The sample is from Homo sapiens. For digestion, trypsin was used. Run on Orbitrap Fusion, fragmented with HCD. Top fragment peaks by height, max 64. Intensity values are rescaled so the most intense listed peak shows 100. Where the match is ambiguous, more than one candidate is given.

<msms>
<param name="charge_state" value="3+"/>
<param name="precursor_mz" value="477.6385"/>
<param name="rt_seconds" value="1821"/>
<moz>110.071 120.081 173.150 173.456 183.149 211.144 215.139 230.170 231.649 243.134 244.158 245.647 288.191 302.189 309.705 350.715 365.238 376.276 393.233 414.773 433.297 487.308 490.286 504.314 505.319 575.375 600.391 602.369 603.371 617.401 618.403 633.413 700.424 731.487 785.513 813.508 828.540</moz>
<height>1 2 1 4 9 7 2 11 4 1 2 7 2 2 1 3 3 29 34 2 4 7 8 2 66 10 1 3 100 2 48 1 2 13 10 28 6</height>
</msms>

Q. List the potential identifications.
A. [+229.1629]-YPLPLIEK[+229.1629]
Conf.: very high, 99%
Close rivals: none found

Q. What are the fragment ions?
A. internal PL-CO at 183.149, internal PL at 211.144, internal IE-CO at 215.139, intact tag at 230.170, internal IE at 243.134, y_2-H2O²⁺ at 244.158, y_3²⁺ at 309.705, a_1 at 365.238, y_1 at 376.276, b_1 at 393.233, y_5²⁺ at 414.773, y_2-H2O at 487.308, b_2 at 490.286, y_2 at 505.319, a_3 at 575.375, y_3-H2O at 600.391, b_3 at 603.371, y_3 at 618.403, b_4 at 700.424, y_4 at 731.487, a_5 at 785.513, b_5 at 813.508, y_5 at 828.540

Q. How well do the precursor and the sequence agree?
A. Against the calculated m/z of 477.6390, the error is -1.0 ppm.

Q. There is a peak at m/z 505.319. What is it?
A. m/z 505.319 is labelled y_2, which refers to the last 2 residues (EK), charge 1+.

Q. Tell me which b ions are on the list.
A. b1, b2, b3, b4 and b5.